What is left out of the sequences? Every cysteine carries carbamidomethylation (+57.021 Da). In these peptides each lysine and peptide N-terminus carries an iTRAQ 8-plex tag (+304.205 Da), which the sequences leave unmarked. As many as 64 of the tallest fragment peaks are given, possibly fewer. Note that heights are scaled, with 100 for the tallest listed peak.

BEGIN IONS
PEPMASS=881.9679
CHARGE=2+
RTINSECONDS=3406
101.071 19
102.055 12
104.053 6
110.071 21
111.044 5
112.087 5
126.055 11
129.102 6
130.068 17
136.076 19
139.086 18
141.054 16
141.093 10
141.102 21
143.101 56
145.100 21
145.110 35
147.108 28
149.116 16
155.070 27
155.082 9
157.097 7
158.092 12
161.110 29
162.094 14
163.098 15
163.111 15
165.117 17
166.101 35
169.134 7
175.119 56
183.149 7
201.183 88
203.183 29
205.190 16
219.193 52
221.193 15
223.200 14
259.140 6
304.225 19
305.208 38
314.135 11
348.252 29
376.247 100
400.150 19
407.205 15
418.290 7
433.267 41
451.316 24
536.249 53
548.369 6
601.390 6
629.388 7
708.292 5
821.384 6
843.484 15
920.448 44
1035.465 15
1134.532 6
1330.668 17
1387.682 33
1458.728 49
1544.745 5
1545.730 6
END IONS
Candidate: AGPVVDVLGDEMTR (0.99)
PTMs: only the fixed ones | Explained intensity: 38% | Precursor neutral mass: 1761.921 Da | Residues whose order the peaks leave open: P3-V4, G9-D10, M12-T13
Assignments: 376.247 (b1); 175.119 (y1); 536.249 (y4); 920.448 (y8); 433.267 (b2); 305.208 (intact tag); 1387.682 (y13); 348.252 (a1); 1330.668 (y12); 407.205 (y3); 843.484 (b6); 1035.465 (y9); 158.092 (y1-17); 102.055 (imm E); 629.388 (b4); 1134.532 (y10); 259.140 (y2-17); 104.053 (imm M); 821.384 (y7); 601.390 (a4); 112.087 (imm R-17); 708.292 (y6)

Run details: The sample is from Drosophila melanogaster. The study asks how Wolbachia (wMel) infection changes the phosphoproteome of the male reproductive system of Drosophila melanogaster, in relation to spermatogenesis. Male reproductive systems from Wolbachia-infected flies and uninfected (Wolbachia-free) flies were compared in three biological replicates each using iTRAQ labelling and phosphopeptide enrichment. The sample: material: male reproductive system (testis, accessory gland, ejaculatory duct, ejaculatory bulb); extract: TiO2 phosphopeptide enrichment; mixed conditions: Wolbachia wMel-infected and uninfected males, 3 replicates each. Cleavage enzyme: trypsin. Mass spectrometer Q Exactive HF, fragmentation HCD.